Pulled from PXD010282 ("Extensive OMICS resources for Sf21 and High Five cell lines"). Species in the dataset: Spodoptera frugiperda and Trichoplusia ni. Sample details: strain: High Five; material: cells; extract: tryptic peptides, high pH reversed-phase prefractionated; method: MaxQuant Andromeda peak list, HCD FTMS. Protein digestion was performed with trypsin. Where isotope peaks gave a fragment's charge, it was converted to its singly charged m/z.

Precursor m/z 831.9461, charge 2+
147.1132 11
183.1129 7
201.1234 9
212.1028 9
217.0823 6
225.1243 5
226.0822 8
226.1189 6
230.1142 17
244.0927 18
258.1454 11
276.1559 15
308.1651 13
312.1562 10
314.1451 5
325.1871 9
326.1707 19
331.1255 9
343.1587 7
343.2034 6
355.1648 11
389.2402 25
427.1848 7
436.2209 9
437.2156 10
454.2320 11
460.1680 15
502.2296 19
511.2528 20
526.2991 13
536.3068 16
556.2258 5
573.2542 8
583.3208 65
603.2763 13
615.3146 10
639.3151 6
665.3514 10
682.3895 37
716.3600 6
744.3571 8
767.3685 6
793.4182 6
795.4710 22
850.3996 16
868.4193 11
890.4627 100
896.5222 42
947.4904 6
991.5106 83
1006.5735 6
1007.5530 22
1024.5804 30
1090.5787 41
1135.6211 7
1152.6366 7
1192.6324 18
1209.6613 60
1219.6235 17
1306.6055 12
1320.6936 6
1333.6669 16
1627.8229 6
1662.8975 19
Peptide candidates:
* [Gln->pyro-Glu]-QLTQGQQTLVGHLEK [confident]
Modifications: cyclisation to pyroglutamate on the N-terminus | Error: +2.4 ppm | Explained intensity: 50% | Cleavages seen: 13 of 14 | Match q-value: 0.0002 | Protein: Large ribosomal subunit protein uL10m (LOC113493328, A0A7E5VFI8) | Residues: 219-233 | Neutral mass: 1661.878 Da | Order not shown by the fragments: Q1-L2
Assignments: 583.3208 [y5], 1209.6613 [y11], 896.5222 [y8], 682.3895 [y6], 1024.5804 [y9], 389.2402 [y3], 795.4710 [y7], 1007.5530 [y9-NH3], 511.2528 [b5], 326.1707 [b3], 1192.6324 [y11-NH3], 230.1142 [int. TQ], 850.3996 [b8-H2O], 276.1559 [y2], 526.2991 [y4], 258.1454 [y2-H2O], 868.4193 [b8], 147.1132 [y1], 454.2320 [b4], 437.2156 [int. GHLE], 436.2209 [b4-H2O], 212.1028 [int. TQ-H2O], 1135.6211 [y10-NH3], 1152.6366 [y10], 1006.5735 [y9-H2O], 639.3151 [b6], 1320.6936 [y12-NH3], 767.3685 [b7], 314.1451 [int. QGQ], 225.1243 [b2]